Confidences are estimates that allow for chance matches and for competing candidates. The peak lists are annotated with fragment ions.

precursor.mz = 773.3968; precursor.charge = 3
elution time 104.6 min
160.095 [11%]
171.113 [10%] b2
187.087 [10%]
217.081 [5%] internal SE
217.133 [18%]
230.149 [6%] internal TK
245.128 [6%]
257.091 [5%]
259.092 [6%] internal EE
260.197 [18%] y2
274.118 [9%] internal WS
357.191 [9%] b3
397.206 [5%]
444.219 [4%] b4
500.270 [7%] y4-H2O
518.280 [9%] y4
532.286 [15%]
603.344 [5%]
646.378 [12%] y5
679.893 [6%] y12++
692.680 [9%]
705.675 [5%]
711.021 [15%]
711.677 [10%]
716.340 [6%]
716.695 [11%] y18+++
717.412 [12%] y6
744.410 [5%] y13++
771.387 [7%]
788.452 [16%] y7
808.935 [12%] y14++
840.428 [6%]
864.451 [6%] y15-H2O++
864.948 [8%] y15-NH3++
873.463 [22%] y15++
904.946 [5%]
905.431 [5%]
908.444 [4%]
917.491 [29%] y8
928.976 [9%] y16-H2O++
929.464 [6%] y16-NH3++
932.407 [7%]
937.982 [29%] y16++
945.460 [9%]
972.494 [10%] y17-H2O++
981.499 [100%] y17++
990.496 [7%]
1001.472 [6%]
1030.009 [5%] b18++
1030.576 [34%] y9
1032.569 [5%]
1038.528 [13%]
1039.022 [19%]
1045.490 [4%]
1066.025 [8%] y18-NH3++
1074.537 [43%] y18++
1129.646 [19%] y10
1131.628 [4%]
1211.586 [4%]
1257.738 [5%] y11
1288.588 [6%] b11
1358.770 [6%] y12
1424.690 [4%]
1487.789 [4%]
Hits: {"GLWSEEEETKVIEAAKEEIK": "confident"}
Mods: none
Calculated monoisotopic mass: 2317.1689 Da
Intensity explained: 68%
Taxon: Bacillus atrophaeus
Measured neutral mass: 2317.169 Da
Order taken from the database: G1-L2, I19-K20

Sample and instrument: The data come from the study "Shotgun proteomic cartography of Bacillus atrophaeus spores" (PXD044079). The biological material was derived from Bacillus atrophaeus ATCC 9372. Recorded for this sample: strain: ATCC 9372; material: spores; extract: SDS-PAGE single band, trypsin digest. Enzymatic digestion was performed using trypsin. The experiment used Q Exactive HF as its mass spectrometer.